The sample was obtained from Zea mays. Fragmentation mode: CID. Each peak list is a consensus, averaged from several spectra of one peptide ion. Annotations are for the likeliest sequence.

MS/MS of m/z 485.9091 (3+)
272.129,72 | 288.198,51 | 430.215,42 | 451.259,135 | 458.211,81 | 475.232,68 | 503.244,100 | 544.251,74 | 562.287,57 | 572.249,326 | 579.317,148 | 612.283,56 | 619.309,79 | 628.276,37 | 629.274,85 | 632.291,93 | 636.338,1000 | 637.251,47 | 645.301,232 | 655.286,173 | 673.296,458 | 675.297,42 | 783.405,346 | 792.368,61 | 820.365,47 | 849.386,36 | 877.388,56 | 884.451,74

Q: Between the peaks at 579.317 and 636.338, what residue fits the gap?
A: A difference of 57.021 is observed; it matches glycine (G), residue mass 57.021.

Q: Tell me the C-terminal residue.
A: Arginine (R)

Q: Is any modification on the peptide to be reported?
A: Modifications to report: none.

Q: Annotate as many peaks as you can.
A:
- y2 +LR, 288.198
- y3 +Y, 451.259
- y4 +Q, 579.317
- y5 +G, 636.338
- y6 +F, 783.405
- y7 +T, 884.451
- b2 +RD, 272.129
- b3 +W, 458.211
- b4 +N, 572.249
- b5 +T, 673.296
- b6 +F, 820.365
- b7 +G, 877.388
- y4-NH3, 562.287
- y5-NH3, 619.309
- b5-H2O, 655.286
- b10-H2O++, 632.291
- a3, 430.215
- a4, 544.251
- a5, 645.301
- a6, 792.368
- a7, 849.386

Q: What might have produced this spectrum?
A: RDWNTFGQYLR
Assignment confidence: high

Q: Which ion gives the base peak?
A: m/z 636.338 represents y5, namely the last 5 residues (GQYLR), charge 1+.